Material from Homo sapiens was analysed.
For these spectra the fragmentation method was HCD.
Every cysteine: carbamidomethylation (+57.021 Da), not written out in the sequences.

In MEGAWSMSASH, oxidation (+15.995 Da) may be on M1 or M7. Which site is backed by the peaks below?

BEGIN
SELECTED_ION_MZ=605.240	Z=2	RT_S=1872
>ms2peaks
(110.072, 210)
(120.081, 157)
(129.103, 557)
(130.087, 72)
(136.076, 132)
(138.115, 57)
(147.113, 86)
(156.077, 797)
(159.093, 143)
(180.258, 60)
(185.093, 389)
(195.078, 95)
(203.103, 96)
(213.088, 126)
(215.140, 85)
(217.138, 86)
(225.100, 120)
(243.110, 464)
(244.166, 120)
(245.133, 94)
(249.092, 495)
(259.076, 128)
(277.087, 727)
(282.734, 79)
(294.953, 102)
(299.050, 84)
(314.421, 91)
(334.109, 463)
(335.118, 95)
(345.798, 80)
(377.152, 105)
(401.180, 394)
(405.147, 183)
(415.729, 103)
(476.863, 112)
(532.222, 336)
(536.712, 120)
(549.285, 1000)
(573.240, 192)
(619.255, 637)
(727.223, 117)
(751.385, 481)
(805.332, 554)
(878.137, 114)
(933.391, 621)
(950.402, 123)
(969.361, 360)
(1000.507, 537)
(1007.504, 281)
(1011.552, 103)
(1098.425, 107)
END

It is M1, and not M7, that fits b2 at 277.087, y6 at 619.255 and y9 at 933.391. Modification site M1, peptide M(+15.99)EGAWSMSASH.

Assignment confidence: 0.99
Annotated peaks: [(156.08, "y1"), (277.09, "b2"), (619.26, "y6"), (933.39, "y9"), (805.33, "y7"), (249.09, "a2"), (243.11, "y2"), (334.11, "b3"), (401.18, "y4"), (532.22, "y5"), (110.07, "H immonium"), (573.24, "p-CH4SO++"), (405.15, "b4"), (159.09, "W immonium"), (259.08, "b2-H2O"), (213.09, "b2-CH4SO"), (225.10, "y2-H2O"), (377.15, "a4")]